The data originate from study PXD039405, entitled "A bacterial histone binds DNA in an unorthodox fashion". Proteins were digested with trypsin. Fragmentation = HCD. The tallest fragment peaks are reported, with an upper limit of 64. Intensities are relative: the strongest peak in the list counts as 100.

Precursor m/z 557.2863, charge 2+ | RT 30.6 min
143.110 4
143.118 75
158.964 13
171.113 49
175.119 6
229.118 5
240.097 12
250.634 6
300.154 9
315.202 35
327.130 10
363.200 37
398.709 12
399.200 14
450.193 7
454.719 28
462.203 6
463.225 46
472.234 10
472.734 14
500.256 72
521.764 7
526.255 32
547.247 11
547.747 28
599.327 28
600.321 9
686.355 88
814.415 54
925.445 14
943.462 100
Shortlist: {"AVEQSVHTSR": "99%"}
PTMs: none
Precursor error: +0.5 ppm
Intensity explained: 74%
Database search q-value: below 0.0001
Order not shown by the fragments: T8-S9
Peaks accounted for: 943.462 [y8], 686.355 [y6], 143.118 [a2], 500.256 [y4], 814.415 [y7], 171.113 [b2], 463.225 [y8-H2O²⁺], 363.200 [y3], 599.327 [y5], 399.200 [y7-NH3²⁺], 925.445 [y8-H2O], 398.709 [y7-H2O²⁺], 472.234 [y8²⁺], 300.154 [b3], 521.764 [y9²⁺], 175.119 [y1], 229.118 [int. VE]